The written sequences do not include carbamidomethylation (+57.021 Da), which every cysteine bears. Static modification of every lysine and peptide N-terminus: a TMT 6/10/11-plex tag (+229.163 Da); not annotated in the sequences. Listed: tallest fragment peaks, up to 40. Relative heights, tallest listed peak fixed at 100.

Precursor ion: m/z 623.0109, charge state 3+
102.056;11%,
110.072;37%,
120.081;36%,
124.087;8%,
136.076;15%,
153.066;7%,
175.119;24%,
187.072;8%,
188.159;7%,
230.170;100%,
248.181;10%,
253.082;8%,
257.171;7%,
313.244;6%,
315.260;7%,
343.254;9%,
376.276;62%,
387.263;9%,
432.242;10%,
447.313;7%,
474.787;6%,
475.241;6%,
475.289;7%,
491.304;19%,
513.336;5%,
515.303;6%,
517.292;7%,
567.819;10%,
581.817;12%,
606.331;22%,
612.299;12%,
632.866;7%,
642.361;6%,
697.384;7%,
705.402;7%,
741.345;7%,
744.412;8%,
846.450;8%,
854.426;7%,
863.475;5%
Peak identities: 376.276 is y(1); 491.304 is y(2); 606.331 is y(3); 705.402 is y(4); 863.475 is b(5); 432.242 is b(5) 2+; 517.292 is b(7) 2+; 581.817 is b(8) 2+; 642.361 is b(3)-NH3; 846.450 is b(5)-NH3; 102.056 is imm(E); 120.081 is imm(F); 230.170 is tag ion
Proposed sequence: RCLFGLGEVDDK - 0.99
Monoisotopic mass: 1866.0075 Da
Precursor mass error: +1.8 ppm
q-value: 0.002
Protein's organism: Mus musculus
Precursor neutral mass: 1866.011 Da
Termini: one end was not made by the enzyme
Residues whose order the peaks leave open: R1-G5, L6-G7

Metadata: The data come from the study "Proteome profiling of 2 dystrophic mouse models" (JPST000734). The sample originates from Mus musculus. Sample details: strain: C57BL/6 background; material: tibialis anterior muscle; health: mixed: healthy and Duchenne muscular dystrophy models; time: 16 weeks of age; multiplexed genotypes: wild type, mdx, mdx52 (3 mice each); fraction: IEF fraction 67. The sample was digested using trypsin. MS/MS on Q Exactive, fragmentation by HCD.